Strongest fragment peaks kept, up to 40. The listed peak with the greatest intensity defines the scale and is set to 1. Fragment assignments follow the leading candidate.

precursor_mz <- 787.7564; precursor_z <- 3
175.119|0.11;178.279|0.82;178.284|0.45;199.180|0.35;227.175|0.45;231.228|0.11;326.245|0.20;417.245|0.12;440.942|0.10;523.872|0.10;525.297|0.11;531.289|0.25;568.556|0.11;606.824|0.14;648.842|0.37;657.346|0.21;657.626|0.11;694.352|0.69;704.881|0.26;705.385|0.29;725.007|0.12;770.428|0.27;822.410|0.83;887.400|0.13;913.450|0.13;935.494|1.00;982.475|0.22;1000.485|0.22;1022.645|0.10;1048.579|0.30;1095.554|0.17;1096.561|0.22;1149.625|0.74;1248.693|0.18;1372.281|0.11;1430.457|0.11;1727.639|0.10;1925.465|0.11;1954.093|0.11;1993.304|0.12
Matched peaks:
mz,ion
175.119,y1
417.245,y3
531.289,y4
694.352,y5
822.410,y6
935.494,y7
1048.579,y8
1149.625,y9
1248.693,y10
227.175,b2
326.245,b3
913.450,b8
1000.485,b9
982.475,b9-H2O
1095.554,b10-H2O
199.180,a2
1096.561,b10-H2O M+1
Rank 1: ILVVDDEESIVTLLQYNLER
Match probability: 99%
Elemental formula: C105H173N25O36 | Calculated monoisotopic mass: 2360.2475 Da | Precursor mass error: -0.1 ppm | Source protein: Alkaline phosphatase synthesis transcriptional regulatory protein PhoP (phoP, P13792) | Location: 5-24 | Observed mass: 2360.247 Da

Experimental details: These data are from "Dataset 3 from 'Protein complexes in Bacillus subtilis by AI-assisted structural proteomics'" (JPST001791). The sample under study is from Bacillus subtilis subsp. subtilis str. 168. Experimental condition: strain: 168; material: cells, soluble proteome; treatment: in-cell crosslinking with DSSO; extract: crosslinked peptides enriched by cation exchange and size exclusion chromatography. The protease here was trypsin. Acquisition instrument: Orbitrap Fusion Lumos.